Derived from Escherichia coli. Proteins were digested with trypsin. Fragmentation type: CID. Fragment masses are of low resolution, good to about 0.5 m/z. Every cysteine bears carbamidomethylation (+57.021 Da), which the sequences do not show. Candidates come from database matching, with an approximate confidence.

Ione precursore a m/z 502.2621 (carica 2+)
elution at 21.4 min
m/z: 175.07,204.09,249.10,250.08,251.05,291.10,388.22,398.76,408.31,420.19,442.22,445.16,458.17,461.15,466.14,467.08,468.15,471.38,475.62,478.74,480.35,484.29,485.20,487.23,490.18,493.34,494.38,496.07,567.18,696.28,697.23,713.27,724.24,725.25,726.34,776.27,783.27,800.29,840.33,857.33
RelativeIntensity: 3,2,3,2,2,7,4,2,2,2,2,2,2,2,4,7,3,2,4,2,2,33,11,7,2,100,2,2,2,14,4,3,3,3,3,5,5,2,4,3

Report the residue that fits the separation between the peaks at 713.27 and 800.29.
The spacing comes out at 87.02. That corresponds to serine (S), residue mass 87.03.

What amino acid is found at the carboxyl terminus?
Q = glutamine.

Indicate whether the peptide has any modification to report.
No, none.

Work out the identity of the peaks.
- 204.09: y2
- 291.10: y3
- 493.34: precursor-H2O++
- 567.18: b5-NH3
- 696.28: b6-NH3
- 697.23: b6-NH3 M+1
- 713.27: b6
- 776.27: y7
- 783.27: b7-NH3
- 800.29: b7
- 840.33: b8-NH3

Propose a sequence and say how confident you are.
  QVSRLESGQ	very high

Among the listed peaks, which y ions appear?
y2, y3 and y7.